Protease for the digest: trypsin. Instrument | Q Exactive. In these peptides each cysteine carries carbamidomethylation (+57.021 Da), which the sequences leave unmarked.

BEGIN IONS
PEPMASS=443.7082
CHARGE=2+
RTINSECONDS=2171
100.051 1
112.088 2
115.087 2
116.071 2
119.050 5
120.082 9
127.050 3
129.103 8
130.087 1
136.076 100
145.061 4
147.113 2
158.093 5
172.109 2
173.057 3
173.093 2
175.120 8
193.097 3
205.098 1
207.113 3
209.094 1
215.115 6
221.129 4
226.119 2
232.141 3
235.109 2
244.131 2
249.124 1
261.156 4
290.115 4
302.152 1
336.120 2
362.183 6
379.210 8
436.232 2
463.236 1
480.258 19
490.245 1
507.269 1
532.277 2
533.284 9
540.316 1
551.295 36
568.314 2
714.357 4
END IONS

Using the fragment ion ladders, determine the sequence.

Precursor m/z 443.7082, charge 2+, neutral mass 885.402 Da.

y series read C-terminus first; origin at water plus a proton (19.018):
y1 175.120: +156.102 = R
y2 232.141: +57.021 = G
y3 379.210: +147.069 = F
y4 480.258: +101.048 = T
y5 551.295: +71.037 = A
y6 714.357: +163.062 = Y
Last y ion to whole peptide (MH+): 172.05 = a gap consistent with D + G

b ions in order from the N-terminus, measured from a proton (1.007):
b2 173.057: +172.050 = a gap consistent with D + G
b3 336.120: +163.063 = Y

That gives {172.050}YATFGR; these steps do not settle the rest.

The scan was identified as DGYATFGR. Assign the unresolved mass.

DG accounts for the 172.050 gap (calc. 172.048).
Whole peptide: calculated 885.398 Da, measured 885.402.

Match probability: 0.99
Ion assignments:
y1+ 175.120
y2+ 232.141
y3+ 379.210
y4+ 480.258
y5+ 551.295
y6+ 714.357
b2+ 173.057
b3+ 336.120
y1-NH3+ 158.093
y2-NH3+ 215.115
y3-NH3+ 362.183
y4-NH3+ 463.236
y5-H2O+ 533.284
a2+ 145.061
internal-AT 173.093
internal-FG 205.098
internal-YA-CO 207.113
internal-TF-CO 221.129
internal-YA 235.109
internal-TF 249.124
immonium R-NH3 112.088
immonium F 120.082
immonium Y 136.076